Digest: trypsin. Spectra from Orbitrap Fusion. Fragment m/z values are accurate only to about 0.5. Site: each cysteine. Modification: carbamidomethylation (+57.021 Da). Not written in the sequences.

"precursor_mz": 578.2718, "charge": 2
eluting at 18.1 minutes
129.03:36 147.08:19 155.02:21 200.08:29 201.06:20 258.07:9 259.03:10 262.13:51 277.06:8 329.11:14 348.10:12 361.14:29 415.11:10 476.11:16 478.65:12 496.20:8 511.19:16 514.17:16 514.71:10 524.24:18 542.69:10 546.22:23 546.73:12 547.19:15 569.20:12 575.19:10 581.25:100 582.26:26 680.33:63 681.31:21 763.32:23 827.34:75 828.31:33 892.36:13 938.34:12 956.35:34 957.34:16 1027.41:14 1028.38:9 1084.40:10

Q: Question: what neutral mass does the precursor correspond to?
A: It comes to 1154.529 Da, via (m/z − 1.00728) × 2.

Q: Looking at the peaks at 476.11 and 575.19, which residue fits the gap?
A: Measured gap 99.08 versus residue mass 99.07: a match to valine (V).

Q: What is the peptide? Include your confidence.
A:
#1 AGAEM(+15.99)VGYVDK (99%)

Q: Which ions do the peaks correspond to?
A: 129.03 = b2, 147.08 = y1, 200.08 = b3, 262.13 = y2, 329.11 = b4, 361.14 = y3, 476.11 = b5, 478.65 = y8 2+, 514.17 = y9 2+, 524.24 = y4, 542.69 = y10 2+, 569.20 = p-H2O 2+, 575.19 = b6, 581.25 = y5, 582.26 = y5 M+1, 680.33 = y6, 681.31 = y6 M+1, 827.34 = y7, 828.31 = y7 M+1, 956.35 = y8, 957.34 = y8 M+1, 1027.41 = y9, 1028.38 = y9 M+1, 1084.40 = y10

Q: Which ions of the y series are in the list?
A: y1, y2, y3, y4, y5, y6, y7, y8, y9 and y10.